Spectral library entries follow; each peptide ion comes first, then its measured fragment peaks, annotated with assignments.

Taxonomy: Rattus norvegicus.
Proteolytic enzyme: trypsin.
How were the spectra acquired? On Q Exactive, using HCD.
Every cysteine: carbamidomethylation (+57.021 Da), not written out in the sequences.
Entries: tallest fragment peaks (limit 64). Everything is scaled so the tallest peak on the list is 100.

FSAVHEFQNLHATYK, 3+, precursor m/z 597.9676
(141.102,22)
(143.118,14)
(147.113,69) "y1"
(157.134,15)
(162.092,22)
(166.061,12)
(175.119,22)
(185.165,100)
(191.118,23)
(197.129,33)
(201.123,16)
(204.080,12)
(207.113,67) "a2"
(213.160,38)
(215.140,50)
(217.099,48) "b2-H2O"
(219.113,13)
(219.150,14)
(232.076,14)
(234.146,23)
(235.109,28) "b2"
(237.135,15)
(262.151,25)
(267.109,34)
(272.178,12)
(288.134,73) "b3-H2O"
(300.171,34)
(300.791,26)
(306.144,24) "b3"
(310.175,28) "y2"
(331.151,16)
(331.197,96)
(366.178,13) "internal VHE"
(377.220,12)
(411.224,33) "y3"
(445.277,24)
(482.261,34) "y4"
(548.292,12)
(600.367,38)
(619.323,52) "y5"
(647.352,26)
(671.321,12) "b6"
(694.339,21) "y11++"
(706.327,12)
(732.408,14) "y6"
(746.422,27)
(769.366,21)
(797.331,17)
(817.451,21)
(822.904,16) "y14++"
(846.441,22) "y7"
(896.404,42)
(923.442,12)
(934.471,18)
(951.465,17)
(952.474,33)
(965.457,15)
(977.482,17)
(982.478,23)
(1060.462,19)
(1061.489,15)
(1078.516,24)
(1121.568,27) "y9"
(1250.609,18) "y10"
Match probability: 0.99

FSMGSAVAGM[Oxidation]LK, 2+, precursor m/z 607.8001
(141.102,58)
(143.118,24)
(147.113,44) "y1"
(157.134,18)
(159.076,14)
(162.091,14)
(169.097,100)
(173.128,14)
(175.120,53)
(183.113,31)
(185.165,26)
(196.060,17)
(201.124,84)
(207.113,43) "a2"
(228.133,18)
(229.118,23)
(235.109,24) "b2"
(242.187,15) "y2-H2O"
(247.144,18)
(248.161,29)
(258.146,15)
(259.075,37)
(260.198,15) "y2"
(297.156,35)
(300.794,14)
(322.187,18)
(325.150,50)
(361.244,23)
(434.205,18)
(438.236,20)
(454.302,18)
(464.252,20) "y4"
(471.293,15) "y5-CH4SO"
(479.261,23)
(488.231,19)
(502.333,15)
(535.288,33) "y5"
(590.299,14)
(598.360,39)
(605.328,15)
(630.395,34)
(634.358,22) "y6"
(665.326,72)
(704.400,15)
(705.396,24) "y7"
(729.461,32)
(778.403,20)
(785.447,24) "y9-CH4SO"
(816.497,43)
(818.486,15)
(825.479,20)
(828.354,21)
(849.454,37) "y9"
(864.421,15)
(916.487,14) "y10-CH4SO"
(917.535,39)
(928.456,18)
(945.534,30)
(946.547,52)
(980.484,19) "y10"
(988.577,67)
(1044.604,17)
(1045.612,42)
(1116.633,20)
Match probability: 0.99

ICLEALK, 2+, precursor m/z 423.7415
(143.118,10)
(147.113,83) "y1"
(155.081,10)
(157.133,13)
(158.092,14)
(159.113,99)
(171.077,9)
(171.114,10)
(173.129,20)
(175.088,13)
(175.119,69)
(177.104,11)
(179.093,42)
(183.113,13)
(183.150,12)
(185.166,9)
(187.109,12)
(187.144,17)
(191.118,94)
(197.130,9)
(199.181,17)
(201.125,11)
(205.098,10)
(207.089,66)
(212.716,16)
(219.114,23)
(233.165,11)
(243.134,12)
(244.093,23)
(246.129,37) "a2"
(249.161,12)
(251.151,19)
(257.095,17)
(260.198,31) "y2"
(266.163,12)
(272.172,9)
(274.123,35) "b2"
(284.172,16)
(288.204,18)
(292.105,12)
(300.808,16)
(308.136,14)
(314.171,29) "internal LEA"
(318.121,13)
(331.234,31) "y3"
(336.131,15)
(390.214,9)
(403.163,34) "internal CLE"
(405.155,11)
(405.210,15)
(442.267,9) "y4-H2O"
(460.278,21) "y4"
(467.232,10)
(474.203,26) "internal CLEA"
(563.293,96)
(570.276,11)
(573.362,62) "y5"
(599.314,13)
(602.387,9)
(627.290,69)
(639.380,15)
(733.392,100) "y6"
(752.465,9)
(839.494,19)
Match probability: 0.99

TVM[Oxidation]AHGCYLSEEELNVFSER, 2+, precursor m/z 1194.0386
(175.119,48) "y1"
(223.542,15)
(300.779,16)
(300.813,35)
(348.160,26) "b3"
(391.195,35) "y3"
(394.402,13)
(464.259,16)
(492.256,18) "b5-CH4SO"
(528.256,46) "a5"
(538.257,40) "y4"
(556.252,38) "b5"
(613.279,14) "b6"
(637.334,20) "y5"
(751.373,17) "y6"
(773.307,18) "b7"
(864.459,29) "y7"
(908.377,15)
(985.448,17)
(993.502,19) "y8"
(1049.450,16) "b9"
(1088.827,15)
(1122.532,22) "y9"
(1162.033,51) "p-CH4SO++"
(1251.564,16) "y10"
(1338.602,54) "y11"
(1451.690,25) "y12"
(1614.746,33) "y13"
(1774.743,18)
(1831.826,100) "y15"
(2029.480,15)
Match probability: 0.99